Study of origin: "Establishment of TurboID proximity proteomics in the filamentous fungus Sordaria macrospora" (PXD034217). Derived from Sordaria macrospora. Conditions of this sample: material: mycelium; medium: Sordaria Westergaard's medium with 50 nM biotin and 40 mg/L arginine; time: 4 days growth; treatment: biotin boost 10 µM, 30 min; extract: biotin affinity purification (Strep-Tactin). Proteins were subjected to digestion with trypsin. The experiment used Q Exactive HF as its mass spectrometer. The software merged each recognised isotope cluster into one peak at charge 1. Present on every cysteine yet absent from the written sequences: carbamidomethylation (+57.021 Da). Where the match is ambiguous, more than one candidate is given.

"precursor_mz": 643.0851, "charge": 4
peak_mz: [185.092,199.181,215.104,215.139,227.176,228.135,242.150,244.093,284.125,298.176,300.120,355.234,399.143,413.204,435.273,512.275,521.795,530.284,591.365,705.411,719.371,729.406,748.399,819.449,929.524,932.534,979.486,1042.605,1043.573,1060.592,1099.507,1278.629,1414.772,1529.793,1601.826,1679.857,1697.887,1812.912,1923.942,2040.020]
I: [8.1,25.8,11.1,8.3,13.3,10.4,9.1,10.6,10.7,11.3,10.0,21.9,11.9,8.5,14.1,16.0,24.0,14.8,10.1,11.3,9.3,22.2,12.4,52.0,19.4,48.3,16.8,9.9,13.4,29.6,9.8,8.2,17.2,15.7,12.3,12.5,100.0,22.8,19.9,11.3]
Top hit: VDTTLVQDPADN[Deamidated]EKLTVFQLGHK
P(correct): 85%
Not ruled out: other (15%)
Mods: deamidation on N12
Theoretical neutral mass: 2568.3071 Da
Precursor error: +1.6 ppm
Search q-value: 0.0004
Species: Sordaria macrospora
Measured neutral mass: 2568.311 Da
Order not fixed by the main ion series: V1-D2, T3-L5, V6-Q7, P9-A10, N12-K14, T16-V17, F18-K23
Explained peaks: 215.104 = b2+, 215.139 = int. TL, 228.135 = int. VQ, 242.150 = int. QL, 244.093 = int. QD, 284.125 = int. DPA, 512.275 = b5-H2O+, 530.284 = b5+, 729.406 = y6+, 929.524 = y8+, 1042.605 = y9+, 1414.772 = y12+, 1529.793 = y13+, 1697.887 = y15+, 1812.912 = y16+, 1923.942 = y17-NH3+, 2040.020 = y18+